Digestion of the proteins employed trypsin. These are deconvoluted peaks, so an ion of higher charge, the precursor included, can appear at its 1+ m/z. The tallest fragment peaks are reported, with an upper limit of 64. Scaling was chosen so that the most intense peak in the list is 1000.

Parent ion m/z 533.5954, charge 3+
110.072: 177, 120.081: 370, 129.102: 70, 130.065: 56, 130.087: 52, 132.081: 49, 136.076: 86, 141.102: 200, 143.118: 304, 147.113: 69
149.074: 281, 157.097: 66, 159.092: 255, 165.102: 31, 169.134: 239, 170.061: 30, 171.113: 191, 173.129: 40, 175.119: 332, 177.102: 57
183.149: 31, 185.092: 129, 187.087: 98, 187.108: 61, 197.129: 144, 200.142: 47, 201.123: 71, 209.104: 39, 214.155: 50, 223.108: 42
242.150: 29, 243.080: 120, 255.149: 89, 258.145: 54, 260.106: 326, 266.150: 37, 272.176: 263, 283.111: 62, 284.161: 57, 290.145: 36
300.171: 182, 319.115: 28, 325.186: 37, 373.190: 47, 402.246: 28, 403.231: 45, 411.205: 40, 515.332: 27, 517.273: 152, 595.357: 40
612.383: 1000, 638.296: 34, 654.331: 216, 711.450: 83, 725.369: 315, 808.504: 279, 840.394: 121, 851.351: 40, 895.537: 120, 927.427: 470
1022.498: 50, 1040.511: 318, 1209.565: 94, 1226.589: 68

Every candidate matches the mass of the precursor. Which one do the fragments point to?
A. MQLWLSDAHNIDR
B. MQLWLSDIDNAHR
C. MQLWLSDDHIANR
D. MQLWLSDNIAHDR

Answer: A, MQLWLSDAHNIDR.

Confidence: 0.99
What each peak is: y1 (175.12) | y2 (290.15) | y3 (403.23) | y4 (517.27) | y5 (654.33) | y6 (725.37) | y7 (840.39) | y8 (927.43) | y9 (1040.51) | y10 (1226.59) | b2 (260.11) | b3 (373.19) | y9-H2O (1022.50) | y10-NH3 (1209.57) | b2-NH3 (243.08) | imm. H (110.07) | imm. W (159.09)